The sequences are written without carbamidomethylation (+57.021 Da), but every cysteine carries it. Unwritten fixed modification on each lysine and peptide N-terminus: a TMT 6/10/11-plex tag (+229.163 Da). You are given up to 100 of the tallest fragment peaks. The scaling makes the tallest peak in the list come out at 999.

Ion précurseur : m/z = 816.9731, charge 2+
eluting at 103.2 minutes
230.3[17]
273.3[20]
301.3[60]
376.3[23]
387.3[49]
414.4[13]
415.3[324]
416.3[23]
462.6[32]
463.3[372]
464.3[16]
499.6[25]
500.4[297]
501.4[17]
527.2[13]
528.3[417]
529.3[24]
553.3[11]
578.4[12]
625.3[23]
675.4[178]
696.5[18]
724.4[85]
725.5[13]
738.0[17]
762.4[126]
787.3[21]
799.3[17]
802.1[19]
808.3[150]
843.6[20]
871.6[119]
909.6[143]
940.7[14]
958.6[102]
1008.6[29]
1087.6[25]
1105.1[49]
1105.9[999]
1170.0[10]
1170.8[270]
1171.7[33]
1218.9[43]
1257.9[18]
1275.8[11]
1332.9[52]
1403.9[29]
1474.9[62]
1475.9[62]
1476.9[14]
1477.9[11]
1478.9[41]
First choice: ANIPVFSPDSK (99%)
Matched intensity: 88% | Bonds covered: 10 of 10 | Taxon: Paratrimastix pyriformis | Measured neutral mass: 1631.932 Da | Residues whose order the peaks leave open: none
Fragment ions:
273.3: a1
301.3: b1
376.3: y1
387.3: a2
415.3: b2
416.3: b2 isotope
463.3: y2
464.3: y2 isotope
500.4: a3
528.3: b3
529.3: b3 isotope
578.4: y3
625.3: b4
675.4: y4
724.4: b5
725.5: b5 isotope
762.4: y5
808.3: precursor-18^2+
843.6: a6
871.6: b6
909.6: y6
940.7: b7-18
958.6: b7
1008.6: y7
1087.6: y8-18
1105.9: y8
1170.8: b9
1171.7: b9 isotope
1218.9: y9
1332.9: y10

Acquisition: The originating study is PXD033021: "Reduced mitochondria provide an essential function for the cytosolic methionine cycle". The origin of the sample is Paratrimastix pyriformis. The sample: material: cells; tmt channels: differential centrifugation subcellular fractions (LOPIT). Digest: trypsin. Fragment spectra were generated by CID and measured on Orbitrap Fusion. Low-resolution MS/MS; allow 0.5 m/z on fragment masses.